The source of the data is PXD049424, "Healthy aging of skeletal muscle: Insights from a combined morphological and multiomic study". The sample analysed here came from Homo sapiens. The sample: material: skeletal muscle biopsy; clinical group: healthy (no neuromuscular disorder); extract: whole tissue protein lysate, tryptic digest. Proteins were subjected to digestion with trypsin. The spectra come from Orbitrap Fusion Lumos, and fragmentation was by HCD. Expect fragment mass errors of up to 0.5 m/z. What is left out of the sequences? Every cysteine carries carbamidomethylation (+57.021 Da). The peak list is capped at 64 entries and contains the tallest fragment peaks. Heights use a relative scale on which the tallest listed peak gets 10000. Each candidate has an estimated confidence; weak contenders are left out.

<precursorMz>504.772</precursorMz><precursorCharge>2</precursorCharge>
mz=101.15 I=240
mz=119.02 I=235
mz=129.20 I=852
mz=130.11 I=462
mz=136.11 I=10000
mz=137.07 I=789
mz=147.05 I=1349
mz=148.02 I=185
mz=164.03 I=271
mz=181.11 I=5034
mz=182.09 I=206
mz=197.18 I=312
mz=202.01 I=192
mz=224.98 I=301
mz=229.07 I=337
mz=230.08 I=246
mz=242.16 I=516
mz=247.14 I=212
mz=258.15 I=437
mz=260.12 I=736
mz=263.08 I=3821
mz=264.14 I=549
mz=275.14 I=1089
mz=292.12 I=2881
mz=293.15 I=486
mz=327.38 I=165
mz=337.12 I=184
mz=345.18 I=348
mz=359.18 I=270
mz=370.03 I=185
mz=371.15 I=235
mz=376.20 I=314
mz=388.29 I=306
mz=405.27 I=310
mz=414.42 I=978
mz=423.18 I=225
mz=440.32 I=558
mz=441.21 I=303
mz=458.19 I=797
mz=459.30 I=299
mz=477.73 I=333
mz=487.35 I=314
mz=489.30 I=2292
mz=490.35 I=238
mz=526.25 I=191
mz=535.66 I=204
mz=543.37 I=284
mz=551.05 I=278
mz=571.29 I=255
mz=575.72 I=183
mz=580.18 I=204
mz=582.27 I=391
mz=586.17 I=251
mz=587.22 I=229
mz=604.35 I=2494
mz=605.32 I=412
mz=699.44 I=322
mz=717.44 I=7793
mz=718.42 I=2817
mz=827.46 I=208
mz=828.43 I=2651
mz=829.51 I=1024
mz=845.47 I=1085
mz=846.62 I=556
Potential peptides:
1. YQLDTQLK [confident]
Cleavages seen: 7 of 7 | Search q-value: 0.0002 | Protein match: Nebulin (NEB, P20929) | Location: 655-662 | Protein's organism: Homo sapiens | Neutral mass: 1007.529 Da | Order taken from the database: none
Ion assignments:
y1 147.05
y2 260.12
y3 388.29
y4 489.30
y5 604.35
y6 717.44
y6^2 359.18
y7 845.47
b2 292.12
b3 405.27
y1-18 129.20
y2-18 242.16
y6-18 699.44
y7-18 827.46
y7-17 828.43
y7-18^2 414.42
b2-17 275.14
y4+i 490.35
y5+i 605.32
y6+i 718.42
y7-17+i 829.51
y7+i 846.62